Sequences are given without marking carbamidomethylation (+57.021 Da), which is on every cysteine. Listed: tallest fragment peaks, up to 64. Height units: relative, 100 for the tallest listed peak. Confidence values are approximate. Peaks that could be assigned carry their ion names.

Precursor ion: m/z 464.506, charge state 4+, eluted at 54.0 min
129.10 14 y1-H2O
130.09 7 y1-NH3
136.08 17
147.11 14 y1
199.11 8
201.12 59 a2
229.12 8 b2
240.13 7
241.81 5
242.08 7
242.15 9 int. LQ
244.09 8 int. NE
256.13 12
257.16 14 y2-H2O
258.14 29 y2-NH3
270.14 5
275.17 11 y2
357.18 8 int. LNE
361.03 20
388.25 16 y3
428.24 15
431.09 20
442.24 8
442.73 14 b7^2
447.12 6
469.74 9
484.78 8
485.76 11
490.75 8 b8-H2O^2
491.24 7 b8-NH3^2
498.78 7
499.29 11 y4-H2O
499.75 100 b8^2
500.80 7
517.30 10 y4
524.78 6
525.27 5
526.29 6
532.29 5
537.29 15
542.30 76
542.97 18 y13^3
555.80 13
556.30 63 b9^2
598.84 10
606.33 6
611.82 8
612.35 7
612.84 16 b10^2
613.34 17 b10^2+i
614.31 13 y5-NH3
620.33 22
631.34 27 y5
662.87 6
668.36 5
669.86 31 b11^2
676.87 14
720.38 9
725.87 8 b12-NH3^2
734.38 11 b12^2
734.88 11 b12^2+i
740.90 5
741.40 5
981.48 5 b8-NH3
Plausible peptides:
* DLDRIDRNILNELQK (99%)
Monoisotopic mass: 1853.9959 Da
Share of listed intensity explained: 59%
Bonds covered: 9 of 14
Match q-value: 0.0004
Measured neutral mass: 1853.995 Da

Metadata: The specimen is from Escherichia coli. Photo-leucine labelled E. coli UV-crosslinked in cells; membrane enrichment, SDS-PAGE in-gel trypsin digestion, SCX then SEC fractionation; C18 nanoLC on Orbitrap Fusion Lumos, DDA, decision-tree HCD, Orbitrap MS2. The sample: run type: fraction series; strain: K12; material: cells; treatment: photo-leucine labelling and in-cell UV crosslinking; dose: 0.75 mM photo-leucine; time: 22 h growth; medium: M9 minimal medium with 0.2% glucose; extract: membrane fraction, crosslinked peptides enriched by SCX and SEC; fraction: SCX20_SEC10. The peptides come from proteins digested with trypsin. Mass spectrometer used: Orbitrap Fusion Lumos.